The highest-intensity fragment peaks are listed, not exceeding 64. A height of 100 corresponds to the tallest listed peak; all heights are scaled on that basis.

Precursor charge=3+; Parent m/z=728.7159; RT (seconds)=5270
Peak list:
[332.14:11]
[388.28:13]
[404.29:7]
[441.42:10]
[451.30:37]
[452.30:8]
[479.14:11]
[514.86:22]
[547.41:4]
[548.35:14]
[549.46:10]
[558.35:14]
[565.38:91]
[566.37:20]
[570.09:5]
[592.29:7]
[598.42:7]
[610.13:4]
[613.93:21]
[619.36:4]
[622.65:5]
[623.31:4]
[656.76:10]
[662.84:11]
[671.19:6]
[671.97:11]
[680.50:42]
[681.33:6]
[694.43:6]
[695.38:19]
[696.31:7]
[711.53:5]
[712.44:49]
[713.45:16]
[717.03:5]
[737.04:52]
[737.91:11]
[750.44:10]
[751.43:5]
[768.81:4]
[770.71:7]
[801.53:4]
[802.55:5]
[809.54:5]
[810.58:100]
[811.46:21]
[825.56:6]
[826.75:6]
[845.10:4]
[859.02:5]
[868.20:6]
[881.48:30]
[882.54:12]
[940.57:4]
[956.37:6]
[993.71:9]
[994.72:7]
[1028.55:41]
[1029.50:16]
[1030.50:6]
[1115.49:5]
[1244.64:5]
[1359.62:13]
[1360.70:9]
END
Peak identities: y1 = 451.30; y2 = 565.38; y3 = 712.44; y4 = 825.56; y5 = 940.57; b1 = 404.29; b3 = 619.36; b4 = 750.44; b5 = 881.48; b5(2+) = 441.42; b6 = 1028.55; b6(2+) = 514.86; b7 = 1115.49; b7(2+) = 558.35; b8 = 1244.64; b9 = 1359.62; b9(2+) = 680.50; b10(2+) = 737.04; b11(2+) = 810.58; y2-18 = 547.41; y2-17 = 548.35; y3-18 = 694.43; y3-17 = 695.38; b8-18(2+) = 613.93; b11-18(2+) = 801.53; y1 iso1 = 452.30; y2 iso1 = 566.37; y3-17 iso1 = 696.31; y3 iso1 = 713.45; b4 iso1 = 751.43; b5 iso1 = 882.54; b6 iso1 = 1029.50; b9 iso1 = 1360.70
Best candidate: (tmtpro)-VTNMMFSEDLFNK(tmtpro) (confidence 0.99)
Formula: C85[13C]14H156N18[15N]4O28S2
Explained intensity: 75%
Backbone bonds with an ion: 11 of 12
Order not shown by the fragments: T2-N3

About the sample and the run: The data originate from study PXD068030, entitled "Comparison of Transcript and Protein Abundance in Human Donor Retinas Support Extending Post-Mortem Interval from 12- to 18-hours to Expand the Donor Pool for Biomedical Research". Taxonomy: Homo sapiens. Experimental condition: material: retina (macular punch inferior to fovea); mixed in multiplex: post-mortem interval 12 h and 18 h, 7 donors; fraction: high pH fraction 32% acetonitrile. enzyme=trypsin. The mass spectrometer used was Orbitrap Eclipse, with CID as the fragmentation method. Expect fragment mass errors of up to 0.5 m/z.